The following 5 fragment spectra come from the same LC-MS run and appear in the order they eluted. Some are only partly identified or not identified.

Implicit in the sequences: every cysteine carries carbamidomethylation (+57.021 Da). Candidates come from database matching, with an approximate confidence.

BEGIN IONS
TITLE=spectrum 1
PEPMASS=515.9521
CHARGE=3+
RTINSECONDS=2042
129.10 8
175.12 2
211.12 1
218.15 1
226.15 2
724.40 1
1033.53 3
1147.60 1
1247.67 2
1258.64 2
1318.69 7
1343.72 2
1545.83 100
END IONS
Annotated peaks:
175.12: y1
211.12: b2-17
724.40: y7
1033.53: b10
1247.67: y11
1258.64: b12
1318.69: y12
1545.83: p
Call: ARAYGFRGPGPQLR - 90%
Matched intensity: 90% | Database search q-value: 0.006 | Source protein: Chromogranin-A (CHGA, P10645) | Residues whose order the peaks leave open: A1-R2, Y4-R7, G8-G10, P11-Q12

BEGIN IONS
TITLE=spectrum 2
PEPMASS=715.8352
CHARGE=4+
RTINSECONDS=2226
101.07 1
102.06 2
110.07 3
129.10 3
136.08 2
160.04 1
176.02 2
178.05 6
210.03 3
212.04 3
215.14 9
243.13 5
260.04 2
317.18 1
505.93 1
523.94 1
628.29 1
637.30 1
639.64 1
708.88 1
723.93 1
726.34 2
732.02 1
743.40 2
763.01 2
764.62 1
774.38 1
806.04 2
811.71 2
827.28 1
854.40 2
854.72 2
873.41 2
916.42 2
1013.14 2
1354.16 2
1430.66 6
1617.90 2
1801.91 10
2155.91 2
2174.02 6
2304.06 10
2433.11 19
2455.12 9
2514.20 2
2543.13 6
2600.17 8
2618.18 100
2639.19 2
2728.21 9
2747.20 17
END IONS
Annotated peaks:
101.07: imm Q
102.06: imm E
136.08: imm Y
215.14: a2
243.13: b2
639.64: y16(3+)
708.88: y12(2+)
811.71: y20(3+)
854.40: y21(3+)
873.41: y22(3+)
916.42: y23(3+)
1430.66: p(2+)
1801.91: y15
2304.06: y19
2433.11: y20
2543.13: y21-18
2600.17: y22-18
2618.18: y22
2747.20: y23
Call: LEGQEEEEDNRDSSMKLSFRARAY - 90%
Matched intensity: 73% | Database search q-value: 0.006 | Source protein: Chromogranin-A (CHGA, P10645) | Residues whose order the peaks leave open: N10-D12, S13-Y24

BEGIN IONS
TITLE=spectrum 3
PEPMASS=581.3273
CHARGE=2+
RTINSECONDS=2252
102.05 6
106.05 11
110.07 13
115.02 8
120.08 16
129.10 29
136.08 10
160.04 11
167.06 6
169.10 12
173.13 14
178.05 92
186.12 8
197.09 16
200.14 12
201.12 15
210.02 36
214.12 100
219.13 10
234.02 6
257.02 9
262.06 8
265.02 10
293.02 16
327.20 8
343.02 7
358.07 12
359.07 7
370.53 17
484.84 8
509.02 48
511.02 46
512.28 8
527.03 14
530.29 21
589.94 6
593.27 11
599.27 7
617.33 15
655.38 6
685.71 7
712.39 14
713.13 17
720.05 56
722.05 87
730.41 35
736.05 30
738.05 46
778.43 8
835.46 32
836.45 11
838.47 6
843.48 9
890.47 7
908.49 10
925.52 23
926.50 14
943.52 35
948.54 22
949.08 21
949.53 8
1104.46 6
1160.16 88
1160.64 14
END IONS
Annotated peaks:
106.05: y1
186.12: a2
197.09: b2-17
201.12: y2-18
214.12: b2
219.13: y2
327.20: b3
778.43: y8
835.46: y9
838.47: b9-18
925.52: b10-18
926.50: b10-17
943.52: b10
948.54: y10
Call: VNLGGSKSISIS - 90%
Matched intensity: 23% | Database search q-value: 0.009 | Source protein: Keratin, type II cytoskeletal 1 (KRT1, P04264) | Residues whose order the peaks leave open: V1-N2, G5-S10

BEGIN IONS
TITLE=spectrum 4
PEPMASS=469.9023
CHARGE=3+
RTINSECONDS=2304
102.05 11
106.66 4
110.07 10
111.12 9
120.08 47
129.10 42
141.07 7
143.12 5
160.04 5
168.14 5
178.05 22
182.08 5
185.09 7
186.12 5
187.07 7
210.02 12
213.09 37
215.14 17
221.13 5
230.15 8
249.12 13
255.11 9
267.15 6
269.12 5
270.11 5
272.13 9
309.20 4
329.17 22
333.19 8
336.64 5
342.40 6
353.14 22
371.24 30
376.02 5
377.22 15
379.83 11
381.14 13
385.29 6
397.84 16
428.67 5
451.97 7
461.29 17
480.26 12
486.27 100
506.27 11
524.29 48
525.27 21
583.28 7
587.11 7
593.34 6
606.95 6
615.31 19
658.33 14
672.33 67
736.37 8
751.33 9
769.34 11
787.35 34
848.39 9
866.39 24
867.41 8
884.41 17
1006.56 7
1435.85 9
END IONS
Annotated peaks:
102.05: imm E
120.08: imm F
185.09: internal PD-28
186.12: y3(2+)
187.07: internal GE
213.09: internal PD
215.14: y2
221.13: internal TF-28
230.15: b2
249.12: internal TF
270.11: internal PDG
272.13: internal DR
371.24: y3
377.22: b3
486.27: y4
506.27: b4-18
524.29: b4
615.31: y5
672.33: y6
736.37: b6
769.34: y7-18
787.35: y7
866.39: y8-18
884.41: y8
Call: KTFFPDGEDRPV - 99%
Matched intensity: 58% | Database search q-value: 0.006 | Source protein: Peptide YY (PYY, P10082) | Residues whose order the peaks leave open: K1-T2, P11-V12

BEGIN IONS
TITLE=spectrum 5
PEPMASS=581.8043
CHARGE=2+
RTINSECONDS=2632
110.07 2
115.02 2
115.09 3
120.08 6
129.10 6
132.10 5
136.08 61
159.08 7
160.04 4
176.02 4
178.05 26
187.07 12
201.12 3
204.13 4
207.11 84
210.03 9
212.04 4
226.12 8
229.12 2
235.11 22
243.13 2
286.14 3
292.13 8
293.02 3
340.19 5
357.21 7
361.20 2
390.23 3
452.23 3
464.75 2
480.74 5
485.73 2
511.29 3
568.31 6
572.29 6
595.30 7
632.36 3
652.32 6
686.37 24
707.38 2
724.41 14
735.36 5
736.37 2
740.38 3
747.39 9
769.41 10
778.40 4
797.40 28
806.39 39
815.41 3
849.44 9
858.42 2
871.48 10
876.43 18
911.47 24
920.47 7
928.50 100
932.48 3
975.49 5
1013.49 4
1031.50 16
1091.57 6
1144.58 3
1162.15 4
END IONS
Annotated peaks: nothing assigned
Call: unknown

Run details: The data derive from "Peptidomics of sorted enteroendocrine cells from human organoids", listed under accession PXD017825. The sample originates from Homo sapiens. FACS-sorted cells collected in 6 M guanidine HCl, freeze-thawed, 80% acetonitrile precipitation, aqueous phase SPE, reduction and alkylation; nano LC-MS/MS on Q Exactive Plus, data-dependent acquisition, PEAKS search. Sample details: strain: hGLU-Venus ileal organoid line; material: FACS-sorted cells from ileal organoids; genotype: Venus knock-in at proglucagon locus; extract: peptide extract (acetonitrile precipitation, SPE, reduced and alkylated). These are peptides measured without any protease digest.